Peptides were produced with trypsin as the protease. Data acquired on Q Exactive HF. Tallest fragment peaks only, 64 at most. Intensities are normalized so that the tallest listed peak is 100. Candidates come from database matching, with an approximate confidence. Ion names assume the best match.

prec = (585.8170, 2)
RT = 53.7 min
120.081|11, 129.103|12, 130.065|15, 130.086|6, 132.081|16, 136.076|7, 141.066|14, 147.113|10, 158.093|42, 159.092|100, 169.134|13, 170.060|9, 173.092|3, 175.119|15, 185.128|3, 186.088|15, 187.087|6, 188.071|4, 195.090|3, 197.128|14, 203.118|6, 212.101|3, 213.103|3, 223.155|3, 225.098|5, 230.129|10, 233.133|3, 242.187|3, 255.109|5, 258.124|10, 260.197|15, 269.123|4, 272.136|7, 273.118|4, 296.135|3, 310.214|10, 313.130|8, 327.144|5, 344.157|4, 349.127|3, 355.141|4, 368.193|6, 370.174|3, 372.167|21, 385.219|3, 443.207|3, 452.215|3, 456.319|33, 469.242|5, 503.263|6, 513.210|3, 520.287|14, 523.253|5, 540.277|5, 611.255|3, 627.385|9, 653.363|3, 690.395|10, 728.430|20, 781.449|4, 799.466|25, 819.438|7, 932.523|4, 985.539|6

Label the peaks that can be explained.
  129.103 y1-H2O
  130.086 y1-NH3
  147.113 y1
  158.093 a2
  159.092 imm(W)
  169.134 int. PV-CO
  173.092 int. AT
  186.088 b2
  197.128 int. PV
  212.101 int. NP
  230.129 int. AW-CO
  242.187 y2-H2O
  255.109 int. TGN-H2O
  258.124 int. AW
  260.197 y2
  269.123 int. GNP
  273.118 int. TGN
  310.214 int. PVL
  344.157 int. ATGN
  355.141 b3-NH3
  368.193 int. GNPV
  370.174 int. TGNP
  372.167 b3
  443.207 b4
  456.319 y4
  520.287 y10-NH3^2
  627.385 y6
  728.430 y7
  781.449 y8-H2O
  799.466 y8
  985.539 y9

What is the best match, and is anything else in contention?
NAWATGNPVLK
P(correct): 0.99
Competing matches: none close

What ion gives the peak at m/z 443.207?
m/z 443.207 is b4: the first 4 residues (NAWA), charge 1+.